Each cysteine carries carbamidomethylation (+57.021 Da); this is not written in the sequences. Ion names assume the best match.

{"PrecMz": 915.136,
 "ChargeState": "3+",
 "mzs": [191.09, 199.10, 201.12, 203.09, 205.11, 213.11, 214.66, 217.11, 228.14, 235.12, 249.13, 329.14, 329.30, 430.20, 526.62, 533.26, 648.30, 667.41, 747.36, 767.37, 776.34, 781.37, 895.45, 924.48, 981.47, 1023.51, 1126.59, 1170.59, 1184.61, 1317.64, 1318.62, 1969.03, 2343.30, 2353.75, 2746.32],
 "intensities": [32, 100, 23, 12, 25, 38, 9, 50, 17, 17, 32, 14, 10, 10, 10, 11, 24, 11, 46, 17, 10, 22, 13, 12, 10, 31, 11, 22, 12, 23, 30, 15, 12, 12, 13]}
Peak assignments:
| m/z | ion |
|---|---|
| 533.26 | y5 |
| 648.30 | y6 +D |
| 747.36 | y7 +V |
| 1023.51 | y9 +YL |
| 1170.59 | y10 +F |
| 1317.64 | y11 +F |
| 228.14 | b2 +NI |
| 430.20 | int(QETA) |
Proposed sequence: NILQQLQETASSIFFYLVDSNQGK
Match probability: 0.90
Modified residues: none | Molecular formula: C123H191N31O40 | Share of listed intensity explained: 24% | Cleavages seen: 7 of 23 | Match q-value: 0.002 | From protein: ER membrane protein complex subunit 1 (emc1, A0A8M9PDY1) | Location: 628-651 | Protein's organism: Danio rerio

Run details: This sample is of Danio rerio origin. Sample details: material: regenerating mandible tissue. Proteins were proteolysed with trypsin. For these measurements the instrument was Q Exactive HF. Where isotope peaks gave a fragment's charge, it was converted to its singly charged m/z.